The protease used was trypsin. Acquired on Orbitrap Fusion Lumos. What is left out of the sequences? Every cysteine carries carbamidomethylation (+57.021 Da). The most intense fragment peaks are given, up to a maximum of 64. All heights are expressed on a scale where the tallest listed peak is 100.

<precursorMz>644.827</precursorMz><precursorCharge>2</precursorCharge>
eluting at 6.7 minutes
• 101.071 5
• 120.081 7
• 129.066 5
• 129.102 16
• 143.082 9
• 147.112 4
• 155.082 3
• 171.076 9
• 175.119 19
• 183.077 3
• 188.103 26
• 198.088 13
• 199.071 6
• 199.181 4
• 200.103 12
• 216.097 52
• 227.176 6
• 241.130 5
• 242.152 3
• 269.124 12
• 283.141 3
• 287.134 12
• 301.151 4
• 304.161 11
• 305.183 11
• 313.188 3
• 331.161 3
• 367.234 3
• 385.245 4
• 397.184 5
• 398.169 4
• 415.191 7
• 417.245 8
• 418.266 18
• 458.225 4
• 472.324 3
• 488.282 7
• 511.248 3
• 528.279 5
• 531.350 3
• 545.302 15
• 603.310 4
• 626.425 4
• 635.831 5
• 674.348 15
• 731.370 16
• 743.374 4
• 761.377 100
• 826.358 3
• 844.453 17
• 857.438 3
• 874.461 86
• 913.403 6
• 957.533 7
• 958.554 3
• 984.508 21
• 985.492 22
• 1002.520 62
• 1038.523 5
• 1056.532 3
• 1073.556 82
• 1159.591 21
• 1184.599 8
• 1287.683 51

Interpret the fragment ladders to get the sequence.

The precursor, m/z 644.827 with charge state 2+, has neutral mass 1287.639 Da.

y ions: C-terminus first, starting mass water plus a proton (19.018):
y1 175.119: +156.101 = R
y2 304.161: +129.042 = E
y3 417.245: +113.084 = L/I
y4 545.302: +128.057 = Q
y5 674.348: +129.046 = E
y6 761.377: +87.029 = S
y7 874.461: +113.084 = L/I
y8 1002.520: +128.059 = Q
y9 1073.556: +71.036 = A
Difference between MH+ and the last y ion: 215.09 = possibly N + T, or Q + S

b ions, from the N-terminus, starting at a proton (1.007):
b2 216.097: +215.090 = possibly N + T, or Q + S
b3 287.134: +71.037 = A
b4 415.191: +128.057 = Q
b5 528.279: +113.088 = L/I
b 985.492: +457.213 = a stretch of undetermined residues
What remains between the final b ion and the whole peptide (MH+, less water)? 285.14 = possibly E + R, or V + W

Result: [gap 215.090]AQLSEQLER, incomplete where a mass is shown. I and L are not distinguished.

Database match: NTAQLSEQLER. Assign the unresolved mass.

The gap of 215.090 is NT, calculated 215.091.
The peptide's calculated mass is 1287.642 Da.

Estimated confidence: high, 99%
Fragment matches:
m/z 101.071: imm Q
m/z 175.119: y(1)
m/z 188.103: a(2)
m/z 198.088: b(2)-H2O
m/z 199.071: b(2)-NH3
m/z 200.103: internal AQ
m/z 216.097: b(2)
m/z 242.152: internal QL
m/z 269.124: b(3)-H2O
m/z 283.141: internal TAQ-H2O
m/z 287.134: b(3)
m/z 301.151: internal TAQ
m/z 304.161: y(2)
m/z 313.188: internal AQL
m/z 397.184: b(4)-H2O
m/z 398.169: b(4)-NH3
m/z 415.191: b(4)
m/z 417.245: y(3)
m/z 458.225: internal QLSE
m/z 511.248: b(5)-NH3
m/z 528.279: b(5)
m/z 545.302: y(4)
m/z 674.348: y(5)
m/z 761.377: y(6)
m/z 857.438: y(7)-NH3
m/z 874.461: y(7)
m/z 984.508: y(8)-H2O
m/z 985.492: b(9)
m/z 1002.520: y(8)
m/z 1056.532: y(9)-NH3
m/z 1073.556: y(9)
Likely interfering peptide: KSDLIQDEALR, charge 2, m/z 644.35; its peaks: b(3) 331.161, y(4) 488.282, y(5) 603.310, y(6) 731.370, y(7) 844.453, y(8) 957.533, y(10) 1159.591